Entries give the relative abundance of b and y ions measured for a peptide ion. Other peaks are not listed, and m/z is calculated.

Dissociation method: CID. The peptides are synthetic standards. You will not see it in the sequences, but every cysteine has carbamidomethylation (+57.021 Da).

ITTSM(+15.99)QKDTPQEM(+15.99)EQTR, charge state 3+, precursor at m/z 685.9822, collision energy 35
276.167 (6) y2
340.655 (2) y5(2+)
404.225 (7) y3
405.177 (4) y6(2+)
461.221 (4) b8(2+)
469.206 (1) y7(2+)
511.745 (33) b9(2+)
517.732 (100) y8(2+)
533.268 (12) y4
560.271 (3) b10(2+)
568.256 (18) y9(2+)
624.300 (7) b11(2+)
625.770 (4) y10(2+)
678.313 (12) b6
680.303 (6) y5
753.846 (3) y12(2+)
762.339 (8) b13(2+)
806.408 (7) b7
809.346 (18) y6
826.861 (4) b14(2+)
827.364 (4) y13(2+)
890.890 (6) b15(2+)
921.435 (10) b8
937.404 (7) y7
941.414 (6) b16(2+)
971.928 (1) y16(2+)
1022.482 (43) b9
1034.457 (24) y8
1119.535 (1) b10
1135.505 (2) y9
1247.594 (1) b11

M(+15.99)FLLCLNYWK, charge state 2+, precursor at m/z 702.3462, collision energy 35
295.111 (28) b2
333.192 (11) y2
408.195 (87) b3
442.210 (3) y6(2+)
496.255 (16) y3
498.752 (5) y7(2+)
521.279 (20) b4
555.294 (15) y8(2+)
610.298 (34) y4
628.828 (7) y9(2+)
681.310 (56) b5
723.382 (18) y5
794.394 (15) b6
883.413 (80) y6
908.437 (10) b7
996.497 (100) y7
1071.500 (10) b8
1109.581 (51) y8
1256.650 (10) y9
1257.579 (20) b9

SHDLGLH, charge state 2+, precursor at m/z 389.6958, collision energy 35
156.077 (45) y1
225.098 (81) b2
269.161 (3) y2
312.161 (6) b6(2+)
326.182 (10) y3
340.125 (23) b3
346.180 (46) y6(2+)
439.266 (28) y4
453.209 (6) b4
510.231 (7) b5
554.293 (100) y5
623.315 (49) b6

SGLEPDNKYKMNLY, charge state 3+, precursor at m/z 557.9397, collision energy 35
182.081 (11) y1
258.145 (5) b3
295.165 (1) y2
387.187 (7) b4
416.207 (1) y6(2+)
421.206 (1) b8(2+)
480.255 (1) y7(2+)
484.240 (2) b5
502.738 (2) b9(2+)
537.276 (10) y8(2+)
540.249 (12) y4
599.267 (3) b6
632.306 (2) b11(2+)
643.316 (34) y10(2+)
689.327 (11) b12(2+)
707.837 (23) y11(2+)
713.310 (2) b7
745.869 (100) b13(2+)
764.379 (19) y12(2+)
792.890 (5) y13(2+)

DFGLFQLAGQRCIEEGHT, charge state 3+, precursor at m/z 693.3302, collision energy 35
263.103 (6) b2
320.124 (13) b3
433.208 (8) b4
501.227 (3) y8(2+)
565.256 (3) y9(2+)
572.231 (3) y5
580.277 (6) b5
593.767 (14) y10(2+)
617.322 (2) b11(2+)
629.286 (10) y11(2+)
685.315 (2) y6
708.335 (2) b6
749.857 (24) y13(2+)
753.880 (3) b13(2+)
818.401 (1) b14(2+)
821.419 (4) b7
823.391 (100) y14(2+)
845.346 (2) y7
879.933 (9) y15(2+)
892.456 (6) b8
908.444 (82) y16(2+)
911.433 (1) b16(2+)
979.963 (2) b17(2+)

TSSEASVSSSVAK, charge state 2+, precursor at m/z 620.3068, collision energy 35
189.087 (7) b2
218.150 (5) y2
317.218 (4) y3
339.195 (1) y7(2+)
404.250 (16) y4
405.162 (13) b4
476.199 (19) b5
491.282 (26) y5
526.267 (29) y11(2+)
563.231 (9) b6
569.783 (5) y12(2+)
578.314 (100) y6
662.299 (14) b7
677.383 (40) y7
749.331 (5) b8
764.415 (100) y8
835.452 (66) y9
836.363 (27) b9
923.395 (3) b10
964.495 (20) y10
1022.464 (3) b11
1051.527 (44) y11
1093.501 (4) b12
1138.559 (2) y12